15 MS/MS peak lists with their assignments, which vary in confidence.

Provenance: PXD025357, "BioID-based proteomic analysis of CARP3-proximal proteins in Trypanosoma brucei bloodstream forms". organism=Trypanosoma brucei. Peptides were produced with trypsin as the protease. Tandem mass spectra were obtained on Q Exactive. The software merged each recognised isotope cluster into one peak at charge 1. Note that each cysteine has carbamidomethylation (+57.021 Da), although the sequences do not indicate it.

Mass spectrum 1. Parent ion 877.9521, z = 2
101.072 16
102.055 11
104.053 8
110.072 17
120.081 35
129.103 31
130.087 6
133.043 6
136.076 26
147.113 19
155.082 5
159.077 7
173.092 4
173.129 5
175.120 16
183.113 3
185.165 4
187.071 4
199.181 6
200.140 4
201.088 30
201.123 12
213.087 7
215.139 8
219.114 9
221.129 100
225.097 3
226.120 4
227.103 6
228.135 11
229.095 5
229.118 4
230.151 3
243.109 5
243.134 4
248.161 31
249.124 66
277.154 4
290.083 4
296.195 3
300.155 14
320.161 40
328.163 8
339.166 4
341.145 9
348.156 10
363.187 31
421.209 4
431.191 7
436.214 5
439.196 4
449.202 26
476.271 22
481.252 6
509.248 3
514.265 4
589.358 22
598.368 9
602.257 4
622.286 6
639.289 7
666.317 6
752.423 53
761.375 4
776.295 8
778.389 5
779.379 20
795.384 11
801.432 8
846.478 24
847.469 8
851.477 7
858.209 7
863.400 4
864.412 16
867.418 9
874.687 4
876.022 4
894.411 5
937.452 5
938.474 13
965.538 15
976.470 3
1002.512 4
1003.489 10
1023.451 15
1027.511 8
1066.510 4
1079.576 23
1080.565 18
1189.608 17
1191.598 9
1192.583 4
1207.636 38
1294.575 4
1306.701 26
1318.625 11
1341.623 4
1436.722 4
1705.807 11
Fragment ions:
ion	m/z
y1 +K	147.11
y2 +T	248.16
y3 +D	363.19
y4 +L	476.27
y5 +L	589.36
y6 +Y	752.42
y8 +NV	965.54
y9 +N	1079.58
y10 +Q	1207.64
y11 +V	1306.70
b2 +TF	249.12
b3 +A	320.16
b4 +E	449.20
b9	1003.49
y1-H2O	129.10
y1-NH3	130.09
y2-H2O	230.15
b4-H2O	431.19
a2	221.13
a4	421.21
internal AE-CO	173.09
internal VQ-CO	200.14
internal AE	201.09
internal EV-CO	201.12
internal FA	219.11
internal VQ	228.14
internal NN	229.10
internal EV	229.12
internal QN	243.11
internal YL	277.15
internal AEV	300.16
internal NNV	328.16
internal FAE	348.16
imm Q	101.07
imm E	102.06
imm F	120.08
imm Y	136.08
Call: TFAEVQNNVYLLDTK (99%)

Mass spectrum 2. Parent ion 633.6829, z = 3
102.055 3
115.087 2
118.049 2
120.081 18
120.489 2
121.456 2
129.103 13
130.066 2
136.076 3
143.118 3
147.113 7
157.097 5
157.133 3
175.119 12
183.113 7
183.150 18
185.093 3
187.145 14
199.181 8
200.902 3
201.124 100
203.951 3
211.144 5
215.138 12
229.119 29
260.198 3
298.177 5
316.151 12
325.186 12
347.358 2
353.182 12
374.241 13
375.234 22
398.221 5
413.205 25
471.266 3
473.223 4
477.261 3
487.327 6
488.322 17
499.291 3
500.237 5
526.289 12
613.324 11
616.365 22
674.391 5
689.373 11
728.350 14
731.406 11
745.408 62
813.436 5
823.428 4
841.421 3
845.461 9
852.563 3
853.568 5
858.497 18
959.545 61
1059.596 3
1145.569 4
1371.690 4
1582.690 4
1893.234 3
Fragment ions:
ion	m/z
y1 +K	147.11
y2 +L	260.20
y3 +N	374.24
y4 +L	487.33
y5 +E	616.37
y6 +E	745.41
y7 +L	858.50
y8 +T	959.55
b2 +DI	229.12
b3 +S	316.15
b4 +P	413.21
b5 +I	526.29
b6 +S	613.32
b7 +D	728.35
y1-H2O	129.10
y8-H2O++	471.27
b8-H2O	823.43
a2	201.12
internal SP-CO	157.10
internal PI-CO	183.15
internal SP	185.09
internal TL-CO	187.15
internal PI	211.14
internal TL	215.14
internal ISP	298.18
internal TLEE	473.22
imm E	102.06
Call: DISPISDIVTLEELNLK (99%)

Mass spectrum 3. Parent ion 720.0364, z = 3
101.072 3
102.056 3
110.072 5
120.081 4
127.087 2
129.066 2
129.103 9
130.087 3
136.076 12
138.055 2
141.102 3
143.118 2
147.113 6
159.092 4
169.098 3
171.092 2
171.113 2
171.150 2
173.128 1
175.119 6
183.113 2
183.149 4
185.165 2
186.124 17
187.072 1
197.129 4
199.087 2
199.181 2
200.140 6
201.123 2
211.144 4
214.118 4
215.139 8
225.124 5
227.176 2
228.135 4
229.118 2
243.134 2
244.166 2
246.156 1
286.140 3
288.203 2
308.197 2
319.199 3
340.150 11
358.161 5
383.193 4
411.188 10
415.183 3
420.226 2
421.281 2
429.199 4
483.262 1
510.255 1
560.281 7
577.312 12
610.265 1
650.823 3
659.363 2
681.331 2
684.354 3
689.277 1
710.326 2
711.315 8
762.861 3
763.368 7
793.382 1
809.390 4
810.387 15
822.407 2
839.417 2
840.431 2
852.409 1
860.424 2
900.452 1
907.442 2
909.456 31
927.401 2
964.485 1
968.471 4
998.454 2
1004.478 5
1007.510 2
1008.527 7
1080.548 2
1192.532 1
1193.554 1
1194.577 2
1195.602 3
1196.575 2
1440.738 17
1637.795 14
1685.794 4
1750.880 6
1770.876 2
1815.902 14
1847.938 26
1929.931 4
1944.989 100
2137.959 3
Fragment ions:
ion	m/z
y1 +K	147.11
y3 +CL	420.23
y7	907.44
y8 +P	1004.48
y11++ +QQT	681.33
y12++ +Y	762.86
y13 +L	1637.80
y14 +L	1750.88
y15 +P	1847.94
y16 +P	1944.99
b2 +NV	214.12
y1-H2O	129.10
y1-NH3	130.09
y13-H2O++	810.39
y16-NH3++	964.49
a2	186.12
internal TPS	286.14
internal PPL	308.20
internal PPLL	421.28
imm Q	101.07
imm E	102.06
imm Y	136.08
Call: NVPPLLYQQTPSREDCLK (99%)

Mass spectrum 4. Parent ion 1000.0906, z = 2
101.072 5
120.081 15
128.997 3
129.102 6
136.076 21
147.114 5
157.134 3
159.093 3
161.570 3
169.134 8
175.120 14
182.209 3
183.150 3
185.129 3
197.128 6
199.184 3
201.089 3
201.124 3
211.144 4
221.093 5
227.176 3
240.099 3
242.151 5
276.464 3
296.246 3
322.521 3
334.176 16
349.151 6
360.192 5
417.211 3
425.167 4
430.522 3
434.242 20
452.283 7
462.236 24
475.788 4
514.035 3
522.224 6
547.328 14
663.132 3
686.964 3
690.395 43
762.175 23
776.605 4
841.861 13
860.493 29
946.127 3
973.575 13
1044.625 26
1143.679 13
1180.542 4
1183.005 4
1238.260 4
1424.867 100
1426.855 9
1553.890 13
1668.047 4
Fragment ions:
ion	m/z
y1 +R	175.12
y6	690.40
y8 +GI	860.49
y9 +L	973.58
y10 +A	1044.63
y11 +V	1143.68
y14 +PLA	1424.87
b2 +GY	221.09
b3 +I	334.18
b16	1553.89
internal LA-CO	157.13
internal PL-CO	183.15
internal LA	185.13
internal VT	201.12
internal PL	211.14
internal II	227.18
internal IGA	242.15
imm F	120.08
imm Y	136.08
Call: GYIIGAPLAVALGIPFVTAR (99%)

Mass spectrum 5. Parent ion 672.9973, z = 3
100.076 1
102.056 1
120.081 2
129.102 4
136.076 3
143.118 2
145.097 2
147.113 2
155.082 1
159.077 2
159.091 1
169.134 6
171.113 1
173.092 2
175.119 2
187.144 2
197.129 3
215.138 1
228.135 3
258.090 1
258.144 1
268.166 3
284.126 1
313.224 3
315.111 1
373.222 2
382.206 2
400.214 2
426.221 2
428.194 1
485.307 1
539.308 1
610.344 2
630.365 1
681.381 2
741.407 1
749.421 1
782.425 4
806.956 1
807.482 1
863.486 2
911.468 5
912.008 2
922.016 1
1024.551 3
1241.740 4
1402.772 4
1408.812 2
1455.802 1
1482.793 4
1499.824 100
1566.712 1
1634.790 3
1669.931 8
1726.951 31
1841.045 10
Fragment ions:
ion	m/z
y1 +R	175.12
y3 +HN	426.22
y4 +L	539.31
y5 +A	610.34
y6 +A	681.38
y7 +T	782.43
y8 +E	911.47
y9 +L	1024.55
y14	1634.79
b3 +DAP	284.13
a2	159.08
imm E	102.06
imm F	120.08
imm Y	136.08
Call: DAPVFADNYLETAALHNR (90%)

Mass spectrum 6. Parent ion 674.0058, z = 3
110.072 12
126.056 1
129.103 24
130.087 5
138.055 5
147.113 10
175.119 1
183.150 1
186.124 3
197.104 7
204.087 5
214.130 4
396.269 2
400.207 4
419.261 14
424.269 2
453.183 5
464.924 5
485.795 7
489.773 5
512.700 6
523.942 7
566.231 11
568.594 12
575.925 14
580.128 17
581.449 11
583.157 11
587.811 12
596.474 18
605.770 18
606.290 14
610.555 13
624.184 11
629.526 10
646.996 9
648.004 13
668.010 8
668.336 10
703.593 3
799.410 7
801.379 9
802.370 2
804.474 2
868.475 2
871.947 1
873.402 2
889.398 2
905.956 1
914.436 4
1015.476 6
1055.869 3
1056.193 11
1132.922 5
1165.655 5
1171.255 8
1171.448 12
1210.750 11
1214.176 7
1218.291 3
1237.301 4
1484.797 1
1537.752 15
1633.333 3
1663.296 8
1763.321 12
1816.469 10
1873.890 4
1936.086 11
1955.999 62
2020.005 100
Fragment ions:
ion	m/z
y1 +K	147.11
y4 +SGK	419.26
y8	799.41
y8++	400.21
y9 +D	914.44
y10 +T	1015.48
b2 +GR	214.13
b4 +PI	424.27
b8	868.48
b15++	801.38
b17++ +SG	873.40
b18 +K	1873.89
y1-H2O	129.10
y1-NH3	130.09
b2-NH3	197.10
b8-CH4SO	804.47
b15-CH4SO	1537.75
a4	396.27
prec-H2O+++	668.01
prec-NH3+++	668.34
prec	2020.01
imm H	110.07
Call: GRPIM[+15.9949]PSLHTDHGADSGKK (99%)

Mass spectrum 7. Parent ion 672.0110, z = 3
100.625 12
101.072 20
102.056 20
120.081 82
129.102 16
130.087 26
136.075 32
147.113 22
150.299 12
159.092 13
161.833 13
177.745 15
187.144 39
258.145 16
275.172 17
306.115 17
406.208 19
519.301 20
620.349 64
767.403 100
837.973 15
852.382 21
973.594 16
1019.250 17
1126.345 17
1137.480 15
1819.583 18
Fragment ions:
ion	m/z
y1 +K	147.11
y2 +Q	275.17
y3 +M	406.21
y4 +L	519.30
y5 +T	620.35
y6 +F	767.40
y1-H2O	129.10
y1-NH3	130.09
y2-NH3	258.15
a2	187.14
imm Q	101.07
imm E	102.06
imm F	120.08
imm Y	136.08
Call: TLNYVALEDDLFTLMQK (90%)

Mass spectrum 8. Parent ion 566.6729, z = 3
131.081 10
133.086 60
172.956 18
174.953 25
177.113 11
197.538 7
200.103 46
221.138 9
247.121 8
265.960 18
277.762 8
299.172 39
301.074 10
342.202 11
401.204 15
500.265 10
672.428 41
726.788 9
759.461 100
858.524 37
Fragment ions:
ion	m/z
y6	672.43
y7 +S	759.46
y8 +V	858.52
b2 +AQ	200.10
b3 +V	299.17
internal LEV	342.20
internal SALE	401.20
Call: AQVILESVVSALEVLK (90%)

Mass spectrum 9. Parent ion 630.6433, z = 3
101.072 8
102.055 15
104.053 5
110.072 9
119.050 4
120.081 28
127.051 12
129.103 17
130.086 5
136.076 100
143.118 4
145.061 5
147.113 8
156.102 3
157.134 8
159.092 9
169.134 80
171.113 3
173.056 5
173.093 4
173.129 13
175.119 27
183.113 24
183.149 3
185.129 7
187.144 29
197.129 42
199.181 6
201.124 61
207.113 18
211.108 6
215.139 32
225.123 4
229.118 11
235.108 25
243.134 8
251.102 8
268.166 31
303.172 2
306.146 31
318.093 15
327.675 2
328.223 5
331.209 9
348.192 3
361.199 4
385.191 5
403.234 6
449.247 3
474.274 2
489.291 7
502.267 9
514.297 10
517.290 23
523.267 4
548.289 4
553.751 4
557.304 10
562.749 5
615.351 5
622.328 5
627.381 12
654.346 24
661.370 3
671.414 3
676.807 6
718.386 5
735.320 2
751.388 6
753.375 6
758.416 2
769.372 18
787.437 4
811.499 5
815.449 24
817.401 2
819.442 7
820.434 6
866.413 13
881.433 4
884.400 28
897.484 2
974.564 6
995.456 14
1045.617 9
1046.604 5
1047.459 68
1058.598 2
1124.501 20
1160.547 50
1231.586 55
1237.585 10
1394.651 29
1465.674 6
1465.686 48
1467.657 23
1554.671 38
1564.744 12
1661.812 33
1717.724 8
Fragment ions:
ion	m/z
y1 +R	175.12
y3 +GV	331.21
y4 +W	517.29
y5 +H	654.35
y5++	327.68
y6 +D	769.37
y6++	385.19
y7 +D	884.40
y8 +Y	1047.46
y9 +L	1160.55
y10 +A	1231.59
y11 +Y	1394.65
y12 +A	1465.69
y13 +V	1564.74
y14 +P	1661.81
b2 +EV	229.12
b2-H2O	211.11
a1	102.06
a2	201.12
internal VA-CO	143.12
internal AL-CO	157.13
internal VP-CO	169.13
internal VA	171.11
internal AL	185.13
internal VP	197.13
internal AY-CO	207.11
internal AY	235.11
internal PVA	268.17
internal AYA	306.15
internal YAL	348.19
internal PVAYA	502.27
internal PVAYAL	615.35
imm H	110.07
imm Y	136.08
imm W	159.09
Call: EVPVAYALYDDHWGVR (99%)

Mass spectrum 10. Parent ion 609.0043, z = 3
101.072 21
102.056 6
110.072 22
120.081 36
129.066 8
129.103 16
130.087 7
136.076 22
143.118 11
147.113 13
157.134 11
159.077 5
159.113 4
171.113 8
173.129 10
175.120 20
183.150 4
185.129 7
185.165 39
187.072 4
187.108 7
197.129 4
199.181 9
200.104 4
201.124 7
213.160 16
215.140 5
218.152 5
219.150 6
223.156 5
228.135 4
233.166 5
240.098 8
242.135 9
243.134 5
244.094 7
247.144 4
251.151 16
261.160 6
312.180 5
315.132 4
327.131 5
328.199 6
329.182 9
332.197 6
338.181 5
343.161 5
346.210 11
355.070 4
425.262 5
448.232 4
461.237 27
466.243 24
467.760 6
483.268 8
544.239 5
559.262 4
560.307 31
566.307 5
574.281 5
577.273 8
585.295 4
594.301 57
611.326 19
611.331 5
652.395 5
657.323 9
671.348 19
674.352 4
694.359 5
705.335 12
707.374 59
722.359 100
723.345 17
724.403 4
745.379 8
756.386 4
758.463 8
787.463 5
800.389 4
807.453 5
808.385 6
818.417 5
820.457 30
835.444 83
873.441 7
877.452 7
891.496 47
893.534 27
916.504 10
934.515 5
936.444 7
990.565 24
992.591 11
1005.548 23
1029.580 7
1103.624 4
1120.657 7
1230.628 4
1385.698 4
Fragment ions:
ion	m/z
y1 +K	147.11
y2 +A	218.15
y3 +Q	346.21
y4 +D	461.24
y5 +V	560.31
y6 +F	707.37
y7 +L	820.46
y8 +A	891.50
y9 +V	990.57
b2 +HL	251.15
b3 +S	338.18
b4 +Q	466.24
b5 +Q	594.30
b6 +Q	722.36
b7 +L	835.44
b8 +V	934.52
b8++	467.76
b9 +A	1005.55
y1-H2O	129.10
y1-NH3	130.09
y2-NH3	201.12
y3-H2O	328.20
y3-NH3	329.18
b4-H2O	448.23
b5-NH3	577.27
b6-NH3	705.34
b7-NH3	818.42
b8-H2O	916.50
a2	223.16
a5	566.31
a7	807.45
internal VA-CO	143.12
internal AL-CO	157.13
internal VA	171.11
internal AL	185.13
internal LV-CO	185.17
internal QA	200.10
internal LV	213.16
internal FV-CO	219.15
internal LF-CO	233.17
internal DQ	244.09
internal FV	247.14
internal LF	261.16
internal DQA	315.13
internal ALF	332.20
internal VDQ	343.16
imm Q	101.07
imm H	110.07
imm F	120.08
Call: HLSQQQLVALFVDQAK (99%)

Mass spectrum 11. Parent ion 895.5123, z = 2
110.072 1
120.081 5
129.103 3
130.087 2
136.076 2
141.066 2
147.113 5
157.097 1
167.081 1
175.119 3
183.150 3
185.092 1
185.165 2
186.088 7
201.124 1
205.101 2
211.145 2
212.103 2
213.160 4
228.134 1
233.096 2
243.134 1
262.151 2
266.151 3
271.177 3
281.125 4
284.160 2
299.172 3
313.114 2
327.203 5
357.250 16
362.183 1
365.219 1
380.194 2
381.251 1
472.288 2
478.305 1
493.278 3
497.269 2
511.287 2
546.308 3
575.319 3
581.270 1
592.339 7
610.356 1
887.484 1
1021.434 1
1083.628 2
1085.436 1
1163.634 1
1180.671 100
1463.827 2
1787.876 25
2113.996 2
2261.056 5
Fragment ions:
ion	m/z
y1 +R	175.12
y4 +PSI	472.29
y12	1180.67
y15 +PSV	1463.83
b2 +VL	213.16
b3 +N	327.20
b5 +PS	511.29
b6 +V	610.36
y2-NH3	271.18
y12-NH3	1163.63
b5-H2O	493.28
a2	185.17
internal GV-CO	129.10
internal GV	157.10
internal PS-H2O	167.08
internal PS	185.09
internal SI	201.12
internal NP	212.10
internal LN	228.13
internal PSV-H2O	266.15
internal PSV	284.16
Call: VLNPSVPPVSGVATPSIR (90%)

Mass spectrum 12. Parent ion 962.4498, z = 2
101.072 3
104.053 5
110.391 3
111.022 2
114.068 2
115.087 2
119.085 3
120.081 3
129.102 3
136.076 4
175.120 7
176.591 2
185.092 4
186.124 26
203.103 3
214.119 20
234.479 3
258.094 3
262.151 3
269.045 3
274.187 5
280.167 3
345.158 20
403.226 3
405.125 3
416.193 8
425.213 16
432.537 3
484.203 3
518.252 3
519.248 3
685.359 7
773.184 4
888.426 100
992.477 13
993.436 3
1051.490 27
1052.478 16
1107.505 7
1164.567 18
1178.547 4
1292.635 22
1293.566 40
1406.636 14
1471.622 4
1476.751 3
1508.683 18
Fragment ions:
ion	m/z
y1 +R	175.12
y2 +V	274.19
y3 +E	403.23
y4 +D	518.25
y7 +PCI	888.43
y8 +Y	1051.49
y9 +L	1164.57
y11 +GA	1292.64
y13 +SE	1508.68
b2 +NV	214.12
b3 +M	345.16
b4 +A	416.19
b12	1293.57
b13 +I	1406.64
a2	186.12
imm M	104.05
imm Y	136.08
Call: NVMASEGALYPCIDEVR (99%)

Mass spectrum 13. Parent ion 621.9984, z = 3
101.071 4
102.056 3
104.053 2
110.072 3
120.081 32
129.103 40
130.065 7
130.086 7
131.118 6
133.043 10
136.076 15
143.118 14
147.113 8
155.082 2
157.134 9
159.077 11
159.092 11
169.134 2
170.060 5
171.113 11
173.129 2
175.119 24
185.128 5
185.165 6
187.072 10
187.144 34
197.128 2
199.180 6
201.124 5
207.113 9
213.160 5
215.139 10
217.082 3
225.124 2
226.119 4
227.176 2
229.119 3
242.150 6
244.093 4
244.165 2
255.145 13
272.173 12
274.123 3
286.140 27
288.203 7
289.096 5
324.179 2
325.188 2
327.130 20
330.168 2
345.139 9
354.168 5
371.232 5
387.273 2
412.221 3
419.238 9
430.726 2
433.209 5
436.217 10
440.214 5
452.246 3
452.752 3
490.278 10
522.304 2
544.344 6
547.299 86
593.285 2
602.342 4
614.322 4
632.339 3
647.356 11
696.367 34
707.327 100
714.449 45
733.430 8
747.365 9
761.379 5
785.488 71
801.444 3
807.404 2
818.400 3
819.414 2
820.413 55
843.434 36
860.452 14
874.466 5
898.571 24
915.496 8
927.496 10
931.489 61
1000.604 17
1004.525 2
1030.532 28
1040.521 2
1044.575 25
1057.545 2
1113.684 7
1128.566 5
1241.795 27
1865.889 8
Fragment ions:
ion	m/z
y1 +R	175.12
y2 +P	272.17
y3 +F	419.24
y4 +A	490.28
y5 +G	547.30
y6 +C	707.33
y6++	354.17
y7 +L	820.41
y9 +AI	1004.53
b2 +VA	171.11
b4 +FD	433.21
b6 +KA	632.34
b7 +D	747.37
b8 +I	860.45
b8++	430.73
b9 +A	931.49
b10 +I	1044.58
y2-NH3	255.15
b6-H2O	614.32
b8-NH3	843.43
a2	143.12
internal IA-CO	157.13
internal AD-CO	159.08
internal IA	185.13
internal AD	187.07
internal IL-CO	199.18
internal DI-CO	201.12
internal IL	227.18
internal DI	229.12
internal LC	274.12
internal CGA	289.10
imm F	120.08
imm C(cam)	133.04
Call: VAFDKADIAILCGAFPR (99%)

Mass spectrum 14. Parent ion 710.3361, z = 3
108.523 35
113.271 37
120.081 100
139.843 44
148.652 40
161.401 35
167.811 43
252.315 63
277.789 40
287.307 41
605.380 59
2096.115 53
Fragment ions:
ion	m/z
y5	605.38
imm F	120.08
Call: FEMTPEEEEVATMFAVLR (60%)

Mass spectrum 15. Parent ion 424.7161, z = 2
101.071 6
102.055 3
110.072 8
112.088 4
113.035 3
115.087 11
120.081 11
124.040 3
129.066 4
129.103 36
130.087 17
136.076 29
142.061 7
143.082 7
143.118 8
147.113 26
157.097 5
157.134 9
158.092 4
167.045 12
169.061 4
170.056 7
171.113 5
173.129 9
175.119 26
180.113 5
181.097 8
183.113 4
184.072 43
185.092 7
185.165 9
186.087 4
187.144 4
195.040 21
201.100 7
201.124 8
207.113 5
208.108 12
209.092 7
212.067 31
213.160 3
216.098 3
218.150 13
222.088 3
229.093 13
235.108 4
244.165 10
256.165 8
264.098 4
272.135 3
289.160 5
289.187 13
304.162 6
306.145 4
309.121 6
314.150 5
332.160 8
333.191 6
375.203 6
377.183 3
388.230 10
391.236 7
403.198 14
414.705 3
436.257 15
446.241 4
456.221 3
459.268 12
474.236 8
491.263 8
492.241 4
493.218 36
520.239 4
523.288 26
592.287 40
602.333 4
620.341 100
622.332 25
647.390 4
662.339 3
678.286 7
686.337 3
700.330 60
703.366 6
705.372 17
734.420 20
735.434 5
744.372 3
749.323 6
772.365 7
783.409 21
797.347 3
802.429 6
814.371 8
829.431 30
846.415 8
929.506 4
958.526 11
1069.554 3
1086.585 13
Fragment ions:
ion	m/z
y1 +K	147.11
y2 +A	218.15
y3 +A	289.19
y4 +F	436.26
y5 +S	523.29
y6 +P	620.34
b2 +NN	229.09
y1-H2O	129.10
y1-NH3	130.09
y2-NH3	201.12
y6-H2O	602.33
b2-NH3	212.07
b3-NH3	309.12
a2	201.10
internal SFA	306.15
internal PSF-H2O	314.15
internal PSF	332.16
internal SFAA	377.18
internal PSFA	403.20
internal PSFAA	474.24
imm F	120.08
Call: NNPSFAAK (99%)